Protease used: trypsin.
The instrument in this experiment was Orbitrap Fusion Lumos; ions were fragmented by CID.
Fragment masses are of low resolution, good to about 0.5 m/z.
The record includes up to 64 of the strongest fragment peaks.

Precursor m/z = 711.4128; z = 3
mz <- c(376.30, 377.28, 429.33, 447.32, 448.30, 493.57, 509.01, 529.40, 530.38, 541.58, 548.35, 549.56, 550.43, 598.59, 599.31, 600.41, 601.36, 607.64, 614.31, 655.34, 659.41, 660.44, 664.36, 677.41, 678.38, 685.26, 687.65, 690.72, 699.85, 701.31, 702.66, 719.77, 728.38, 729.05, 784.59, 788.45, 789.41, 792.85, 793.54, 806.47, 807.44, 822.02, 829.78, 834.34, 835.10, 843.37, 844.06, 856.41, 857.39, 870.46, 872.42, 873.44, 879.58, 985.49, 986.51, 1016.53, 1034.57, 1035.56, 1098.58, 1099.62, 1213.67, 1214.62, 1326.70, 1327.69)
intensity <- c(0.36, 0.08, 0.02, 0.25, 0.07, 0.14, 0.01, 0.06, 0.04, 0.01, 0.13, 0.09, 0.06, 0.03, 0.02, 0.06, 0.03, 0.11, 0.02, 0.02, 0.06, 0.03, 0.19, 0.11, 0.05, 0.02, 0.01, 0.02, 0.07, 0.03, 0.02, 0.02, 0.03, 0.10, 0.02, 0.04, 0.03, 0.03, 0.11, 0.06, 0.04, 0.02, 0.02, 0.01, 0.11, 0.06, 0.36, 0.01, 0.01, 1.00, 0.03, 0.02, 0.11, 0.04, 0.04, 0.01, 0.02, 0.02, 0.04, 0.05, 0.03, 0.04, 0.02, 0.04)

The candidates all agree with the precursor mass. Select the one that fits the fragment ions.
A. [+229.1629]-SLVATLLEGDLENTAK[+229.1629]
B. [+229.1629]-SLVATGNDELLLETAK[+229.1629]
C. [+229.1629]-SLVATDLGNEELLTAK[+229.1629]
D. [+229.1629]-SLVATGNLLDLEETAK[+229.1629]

D
Ion types: b and y; matched: 7 for A, 11 for B, 7 for C and 15 for D.

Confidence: 0.99
Assigned peaks: 376.30 y1 | 377.28 y1 isotope | 447.32 y2 | 448.30 y2 isotope | 493.57 b8++ | 529.40 b3 | 548.35 y3 | 600.41 b4 | 601.36 b4 isotope | 607.64 b10++ | 659.41 y4-H2O | 664.36 b11++ | 677.41 y4 | 678.38 y4 isotope | 701.31 b5 | 728.38 b12++ | 788.45 y5-H2O | 806.47 y5 | 870.46 b15-H2O++ | 872.42 b7 | 873.44 b7 isotope | 985.49 b8 | 1034.57 y7 | 1098.58 b9 | 1213.67 b10 | 1326.70 b11